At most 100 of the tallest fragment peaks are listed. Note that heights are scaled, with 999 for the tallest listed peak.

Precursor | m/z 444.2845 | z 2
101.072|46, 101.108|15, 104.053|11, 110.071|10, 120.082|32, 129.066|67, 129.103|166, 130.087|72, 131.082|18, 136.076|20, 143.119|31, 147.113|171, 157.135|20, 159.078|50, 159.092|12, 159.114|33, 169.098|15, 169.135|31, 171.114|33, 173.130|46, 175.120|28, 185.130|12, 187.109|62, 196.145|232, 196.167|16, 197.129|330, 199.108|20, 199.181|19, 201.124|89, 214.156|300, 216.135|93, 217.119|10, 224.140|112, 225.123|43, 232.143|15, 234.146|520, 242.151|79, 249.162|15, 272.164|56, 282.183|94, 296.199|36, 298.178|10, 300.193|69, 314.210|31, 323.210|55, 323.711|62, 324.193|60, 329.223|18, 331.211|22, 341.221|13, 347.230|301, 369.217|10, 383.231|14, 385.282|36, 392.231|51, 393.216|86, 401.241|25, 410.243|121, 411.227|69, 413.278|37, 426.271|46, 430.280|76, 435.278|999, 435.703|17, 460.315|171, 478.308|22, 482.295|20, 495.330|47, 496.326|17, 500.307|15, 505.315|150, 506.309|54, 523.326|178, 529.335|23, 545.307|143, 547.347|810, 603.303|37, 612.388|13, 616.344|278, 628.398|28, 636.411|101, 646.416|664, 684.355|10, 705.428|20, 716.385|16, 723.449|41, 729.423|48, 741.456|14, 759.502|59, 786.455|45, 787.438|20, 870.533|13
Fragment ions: 435.28 p-H2O²⁺, 547.35 y5, 646.42 y6, 234.15 y2, 347.23 y3, 214.16 a2, 523.33 b5-H2O, 460.32 y4, 147.11 y1, 129.10 y1-H2O, 410.24 b4-H2O, 224.14 b2-H2O, 636.41 b6-H2O, 282.18 int. IVS-H2O, 216.14 y2-H2O, 201.12 int. SI, 242.15 b2, 130.09 y1-NH3, 411.23 b4-NH3, 300.19 int. IVS, 187.11 int. VS, 323.71 y6²⁺, 324.19 b3-NH3, 759.50 y7, 323.21 b3-H2O, 173.13 int. SI-CO, 101.07 a1, 225.12 b2-NH3, 723.45 b7-H2O, 413.28 int. IVSI, 296.20 int. SII-H2O, 159.11 int. VS-CO, 314.21 int. SII, 401.24 int. SIIS, 529.34 y5-H2O, 329.22 y3-H2O, 169.10 int. VS-H2O, 101.11 imm(K), 741.46 b7, 341.22 b3, 217.12 y2-NH3
Putative peptide: QIVSIISK (prob. 50%); else QIVSLISK (prob. 50%)
I/L variants: identical fragment masses.
Measured neutral mass: 886.554 Da

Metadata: Species in the dataset: Nitratidesulfovibrio vulgaris str. Hildenborough and Methanococcus maripaludis S2. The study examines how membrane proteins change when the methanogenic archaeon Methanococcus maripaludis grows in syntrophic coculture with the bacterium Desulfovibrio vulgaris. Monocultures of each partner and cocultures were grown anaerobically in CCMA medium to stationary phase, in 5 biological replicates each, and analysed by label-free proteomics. Sample details: material: whole cells; medium: CCMA medium, anaerobic, 37 °C; time: stationary phase. Peptides were generated by digestion with trypsin. Measured on Orbitrap Exploris 480 (HCD).